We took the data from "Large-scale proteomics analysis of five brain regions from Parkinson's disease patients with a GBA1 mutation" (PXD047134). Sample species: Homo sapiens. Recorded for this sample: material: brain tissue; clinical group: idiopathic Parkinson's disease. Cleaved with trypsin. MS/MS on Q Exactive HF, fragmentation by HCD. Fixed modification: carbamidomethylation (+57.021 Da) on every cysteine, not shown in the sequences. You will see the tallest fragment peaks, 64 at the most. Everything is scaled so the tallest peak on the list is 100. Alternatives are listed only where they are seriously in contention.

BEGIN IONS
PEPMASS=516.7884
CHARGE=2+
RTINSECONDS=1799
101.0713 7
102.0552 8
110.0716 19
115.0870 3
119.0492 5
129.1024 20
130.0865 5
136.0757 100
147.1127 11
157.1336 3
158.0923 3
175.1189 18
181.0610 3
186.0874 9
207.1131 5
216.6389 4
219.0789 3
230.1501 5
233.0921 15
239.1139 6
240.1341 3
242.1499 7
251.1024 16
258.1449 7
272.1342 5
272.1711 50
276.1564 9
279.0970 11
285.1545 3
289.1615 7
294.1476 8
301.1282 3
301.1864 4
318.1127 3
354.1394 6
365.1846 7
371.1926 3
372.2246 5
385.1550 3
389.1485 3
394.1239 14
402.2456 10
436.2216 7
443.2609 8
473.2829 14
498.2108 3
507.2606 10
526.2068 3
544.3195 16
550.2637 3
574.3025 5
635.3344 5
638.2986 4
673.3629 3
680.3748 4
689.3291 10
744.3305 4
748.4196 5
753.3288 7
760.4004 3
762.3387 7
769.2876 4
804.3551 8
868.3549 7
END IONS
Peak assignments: y1+ 147.1127; y6+ 635.3344; y7+ 748.4196; b2+ 186.0874; b3+ 285.1545; y1-H2O+ 129.1024; y1-NH3+ 130.0865; a2+ 158.0923; immonium Q 101.0713
Proposed peptide: ANVITSTQAK 90%
Modifications: none; Elemental formula: C43H77N13O16; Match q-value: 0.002; From protein: Lysosomal cholesterol signaling protein (GPR155, Q7Z3F1); Neutral mass: 1031.562 Da; Order taken from the database: A1-N2, T5-A9
Another precursor seems to contribute: YDDMAAAM[Oxidation]K, charge 2, m/z 516.21; its peaks: b2+ 279.0970; y2+ 294.1476; y3+ 365.1846; b3+ 394.1239; y4+ 436.2216; y5+ 507.2606; y6+ 638.2986; y7+ 753.3288; y8+ 868.3549